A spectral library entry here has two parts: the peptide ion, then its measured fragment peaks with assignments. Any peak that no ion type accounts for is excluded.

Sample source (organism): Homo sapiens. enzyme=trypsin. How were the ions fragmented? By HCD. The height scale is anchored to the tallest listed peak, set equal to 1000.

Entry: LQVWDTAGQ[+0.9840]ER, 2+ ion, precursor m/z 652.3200
- (157.109,10) = y1-H2O
- (159.092,14) = imm W
- (175.119,209) = y1
- (187.072,19) = int. GQ[+0.9840]
- (214.155,21) = a2
- (225.124,248) = b2-NH3
- (242.150,1000) = b2
- (286.157,19) = int. VW
- (304.162,89) = y2
- (341.220,283) = b3
- (490.226,146) = y4
- (561.265,71) = y5
- (662.312,249) = y6
- (759.330,20) = y7-H2O
- (777.339,225) = y7
- (963.419,424) = y8
- (1062.486,510) = y9
P(correct): 0.99